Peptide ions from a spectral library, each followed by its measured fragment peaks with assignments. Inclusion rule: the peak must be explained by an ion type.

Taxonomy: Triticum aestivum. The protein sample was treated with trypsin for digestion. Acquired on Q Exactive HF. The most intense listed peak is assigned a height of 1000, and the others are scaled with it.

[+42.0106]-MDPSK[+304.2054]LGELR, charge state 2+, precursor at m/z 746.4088
[104.053:47] [M immonium];[112.087:22] [R-NH3 immonium];[146.063:90] [a1];[158.092:35] [y1-NH3];[174.058:127] [b1];[175.119:223] [y1];
[185.092:24] [int PS];[271.176:52] [y2-NH3];[288.202:289] [y2];[289.084:23] [b2];[417.245:20] [y3];[457.241:23] [y4-NH3];
[474.267:128] [y4];[510.324:22] [y6^2];[587.350:117] [y5];[593.364:49] [y8-H2O^2];[593.858:23] [y8-NH3^2];[602.369:1000] [y8^2];
[659.879:22] [y9^2];[916.536:66] [int PSK[+304.2054]LGE];[1106.683:22] [y7];[1203.733:52] [y8]
Confidence in the match: 99%

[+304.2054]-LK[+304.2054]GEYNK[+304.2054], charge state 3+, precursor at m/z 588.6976
[136.075:593] [Y immonium];[305.211:912] [intact tag];[390.298:308] [a1];[418.295:1000] [b1];[425.800:630] [b2^2];[451.315:971] [y1];
[518.831:306] [b4^2];[565.357:365] [y2];[582.692:205] [p-H2O^3];[657.385:238] [b6^2];[657.883:291] [b6^2 isotope];[673.898:475] [y6^2];
[728.424:285] [y3];[914.485:570] [y5]
Confidence in the match: 98%

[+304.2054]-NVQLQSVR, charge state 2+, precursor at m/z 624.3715
[101.071:179] [Q immonium];[112.087:106] [R-NH3 immonium];[158.092:207] [y1-NH3];[175.119:1000] [y1];[257.161:93] [y2-NH3];[274.187:104] [y2];
[305.209:173] [intact tag];[344.192:124] [y3-NH3];[361.219:149] [y3];[419.253:810] [b1];[489.279:156] [y4];[490.327:134] [a2];
[518.320:319] [b2];[602.365:268] [y5];[615.364:80] [p-H2O^2];[615.857:278] [p-NH3^2];[646.379:422] [b3];[713.395:92] [y6-NH3];
[730.419:425] [y6];[759.466:202] [b4];[829.487:489] [y7];[887.518:116] [b5];[956.539:148] [b6-H2O];[974.555:126] [b6]
Confidence in the match: 99%